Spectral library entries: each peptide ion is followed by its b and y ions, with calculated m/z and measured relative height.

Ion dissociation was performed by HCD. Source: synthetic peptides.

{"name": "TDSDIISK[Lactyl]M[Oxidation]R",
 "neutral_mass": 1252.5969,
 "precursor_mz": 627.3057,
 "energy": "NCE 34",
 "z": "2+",
 "msms": [[175.119,27,"y1"],[217.082,83,"b2"],[304.114,12,"b3"],[322.154,11,"y2"],[419.141,76,"b4"],[522.270,14,"y3"],[532.225,20,"b5"],[609.302,98,"y4"],[722.387,100,"y5"],[835.471,26,"y6"],[950.498,19,"y7"],[1037.530,27,"y8"],[1152.557,2,"y9"]]}

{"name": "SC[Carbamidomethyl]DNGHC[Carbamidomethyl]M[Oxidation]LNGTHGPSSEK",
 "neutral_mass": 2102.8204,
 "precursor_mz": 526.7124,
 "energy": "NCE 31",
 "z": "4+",
 "msms": [[147.113,100,"y1"],[276.155,6,"y2"],[371.180,58,"y7^2+"],[425.200,5,"y12^3+"],[450.215,16,"y9^2+"],[450.219,16,"y4"],[524.229,23,"y14^3+"],[543.237,14,"y15^3+"],[547.272,14,"y5"],[563.778,2,"y11^2+"],[604.294,51,"y6"],[637.296,6,"y12^2+"],[842.400,2,"y8"],[899.422,7,"y9"],[1013.465,7,"y10"],[1126.549,2,"y11"]]}

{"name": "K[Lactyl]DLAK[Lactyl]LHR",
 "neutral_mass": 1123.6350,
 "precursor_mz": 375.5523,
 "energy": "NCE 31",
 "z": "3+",
 "msms": [[156.593,12,"y2^2+"],[175.119,74,"y1"],[213.135,13,"y3^2+"],[312.178,94,"y2"],[313.193,36,"y4^2+"],[316.150,41,"b2"],[348.711,61,"y5^2+"],[350.697,2,"b5^2+"],[405.253,60,"y6^2+"],[425.262,100,"y3"],[429.234,39,"b3"],[462.767,77,"y7^2+"],[475.769,2,"b7^2+"],[500.271,26,"b4"],[625.378,44,"y4"],[696.415,69,"y5"],[700.388,7,"b5"],[809.499,1,"y6"],[813.472,1,"b6"]]}

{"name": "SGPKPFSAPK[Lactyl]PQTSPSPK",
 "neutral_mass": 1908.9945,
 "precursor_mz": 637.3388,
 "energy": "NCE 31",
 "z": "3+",
 "msms": [[145.061,2,"b2"],[147.113,20,"y1"],[234.134,1,"b5^2+"],[242.114,3,"b3"],[244.166,14,"y2"],[258.145,9,"y5^2+"],[331.198,2,"y3"],[370.208,2,"b4"],[421.224,29,"y8^2+"],[428.250,11,"y4"],[467.261,1,"b5"],[515.282,8,"y5"],[521.282,1,"y9^2+"],[535.287,3,"b10^2+"],[569.809,15,"y10^2+"],[583.814,2,"b11^2+"],[605.327,6,"y11^2+"],[614.330,12,"b6"],[616.330,19,"y6"],[701.362,20,"b7"],[744.389,6,"y7"],[772.399,48,"b8"],[790.409,1,"b15^2+"],[841.441,100,"y8"],[869.452,4,"b9"],[882.452,1,"b17^2+"],[1041.557,3,"y9"],[1069.568,10,"b10"],[1138.610,4,"y10"]]}

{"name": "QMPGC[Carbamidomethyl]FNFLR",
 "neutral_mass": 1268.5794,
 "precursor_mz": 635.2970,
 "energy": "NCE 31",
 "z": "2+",
 "msms": [[175.119,36,"y1"],[260.106,13,"b2"],[288.203,15,"y2"],[357.159,8,"b3"],[428.710,4,"y6^2+"],[435.271,3,"y3"],[505.747,51,"y8^2+"],[549.314,11,"y4"],[571.268,7,"y9^2+"],[696.383,11,"y5"],[856.413,11,"y6"],[913.435,26,"y7"],[1010.488,100,"y8"],[1141.528,1,"y9"]]}

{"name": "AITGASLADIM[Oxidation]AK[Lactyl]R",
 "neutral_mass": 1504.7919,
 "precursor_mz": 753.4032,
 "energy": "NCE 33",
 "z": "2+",
 "msms": [[175.119,20,"y1"],[185.128,41,"b2"],[286.176,10,"b3"],[343.198,11,"b4"],[375.235,6,"y2"],[414.235,7,"b5"],[446.272,18,"y3"],[501.267,12,"b6"],[593.308,18,"y4"],[706.392,29,"y5"],[821.419,53,"y6"],[892.456,100,"y7"],[1005.540,37,"y8"],[1092.572,62,"y9"],[1163.609,16,"y10"],[1220.630,30,"y11"],[1321.678,34,"y12"]]}

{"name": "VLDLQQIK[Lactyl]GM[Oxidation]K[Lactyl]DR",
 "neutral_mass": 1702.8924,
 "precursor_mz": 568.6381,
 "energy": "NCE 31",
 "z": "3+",
 "msms": [[175.119,42,"y1"],[213.160,10,"b2"],[290.146,8,"y2"],[328.187,25,"b3"],[447.721,7,"y6^2+"],[490.262,14,"y3"],[504.263,5,"y7^2+"],[534.308,1,"b9^2+"],[569.329,100,"b5"],[632.322,3,"y9^2+"],[637.297,5,"y4"],[688.864,1,"y10^2+"],[694.319,42,"y5"],[697.388,9,"b6"],[746.377,4,"y11^2+"],[810.472,9,"b7"],[894.435,29,"y6"],[1007.519,6,"y7"],[1263.636,1,"y9"]]}

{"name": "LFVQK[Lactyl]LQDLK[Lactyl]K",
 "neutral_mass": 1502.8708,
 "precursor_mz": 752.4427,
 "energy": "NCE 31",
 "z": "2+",
 "msms": [[147.113,34,"y1"],[261.160,100,"b2"],[347.229,34,"y2"],[360.228,20,"b3"],[401.247,2,"b6^2+"],[460.313,18,"y3"],[488.287,4,"b4"],[508.803,1,"y7^2+"],[572.832,6,"y8^2+"],[575.340,25,"y4"],[622.366,3,"y9^2+"],[695.901,2,"y10^2+"],[703.398,26,"y5"],[801.487,1,"b6"],[816.483,50,"y6"],[1016.599,35,"y7"],[1044.572,3,"b8"],[1144.657,27,"y8"],[1243.726,22,"y9"],[1390.794,3,"y10"]]}

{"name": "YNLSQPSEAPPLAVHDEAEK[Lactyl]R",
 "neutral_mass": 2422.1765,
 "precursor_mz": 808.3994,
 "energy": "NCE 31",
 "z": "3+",
 "msms": [[175.119,52,"y1"],[278.114,100,"b2"],[375.235,13,"y2"],[391.198,20,"b3"],[478.230,9,"b4"],[478.725,7,"y7^2+"],[504.278,6,"y3"],[563.778,1,"y9^2+"],[575.315,3,"y4"],[606.288,13,"b5"],[620.320,4,"y10^2+"],[668.846,4,"y11^2+"],[704.357,5,"y5"],[717.373,78,"y12^2+"],[752.891,9,"y13^2+"],[817.413,5,"y14^2+"],[819.384,9,"y6"],[860.929,19,"y15^2+"],[909.455,53,"y16^2+"],[956.443,11,"y7"],[960.460,7,"b18^2+"],[990.453,5,"b9"],[1017.000,4,"y18^2+"],[1055.512,6,"y8"],[1073.542,3,"y19^2+"],[1087.505,12,"b10"],[1126.549,14,"y9"],[1130.564,4,"y20^2+"],[1239.633,1,"y10"],[1336.686,6,"y11"],[1433.738,21,"y12"],[1504.775,6,"y13"],[1817.903,2,"y16"]]}

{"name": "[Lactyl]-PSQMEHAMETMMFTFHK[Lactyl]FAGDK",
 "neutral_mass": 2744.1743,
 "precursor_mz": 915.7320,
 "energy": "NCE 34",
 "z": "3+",
 "msms": [[147.113,100,"y1"],[170.081,55,"b1"],[319.161,43,"y3"],[385.172,58,"b3"],[390.198,41,"y4"],[537.267,45,"y5"],[737.383,61,"y6"],[782.314,58,"b6"],[853.351,71,"b7"],[874.442,87,"y7"],[1021.510,53,"y8"],[1122.558,53,"y9"],[1214.482,73,"b10"]]}

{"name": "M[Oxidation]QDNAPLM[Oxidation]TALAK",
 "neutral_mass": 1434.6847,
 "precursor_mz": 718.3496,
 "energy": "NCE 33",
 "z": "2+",
 "msms": [[147.113,25,"y1"],[218.150,34,"y2"],[276.101,40,"b2"],[331.234,15,"y3"],[391.128,24,"b3"],[402.271,15,"y4"],[430.749,12,"y8^2+"],[466.268,5,"y9^2+"],[503.319,22,"y5"],[505.171,17,"b4"],[576.208,40,"b5"],[650.354,13,"y6"],[763.438,9,"y7"],[786.345,3,"b7"],[860.491,100,"y8"],[931.528,23,"y9"],[1045.571,18,"y10"],[1160.598,26,"y11"],[1218.549,2,"b11"],[1288.657,3,"y12"]]}

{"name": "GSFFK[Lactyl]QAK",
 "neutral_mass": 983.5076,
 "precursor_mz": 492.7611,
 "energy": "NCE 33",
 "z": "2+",
 "msms": [[145.061,11,"b2"],[147.113,29,"y1"],[218.150,17,"y2"],[292.129,4,"b3"],[346.208,22,"y3"],[347.200,11,"y5^2+"],[420.734,9,"y6^2+"],[439.198,2,"b4"],[546.325,81,"y4"],[693.393,100,"y5"],[840.461,30,"y6"]]}

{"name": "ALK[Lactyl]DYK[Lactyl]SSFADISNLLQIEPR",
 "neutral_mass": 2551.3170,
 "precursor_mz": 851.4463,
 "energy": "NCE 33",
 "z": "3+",
 "msms": [[175.119,29,"y1"],[185.128,22,"b2"],[272.172,100,"y2"],[385.245,30,"b3"],[401.214,34,"y3"],[432.229,4,"b6^2+"],[475.745,6,"b7^2+"],[500.271,12,"b4"],[514.298,24,"y4"],[642.357,61,"y5"],[663.335,15,"b5"],[755.441,67,"y6"],[845.444,3,"y15^2+"],[863.451,23,"b6"],[868.525,16,"y7"],[950.483,9,"b7"],[982.568,22,"y8"],[1037.515,5,"b8"],[1069.600,59,"y9"],[1182.684,12,"y10"],[1184.583,5,"b9"],[1297.711,13,"y11"],[1368.748,7,"y12"],[1370.647,9,"b11"]]}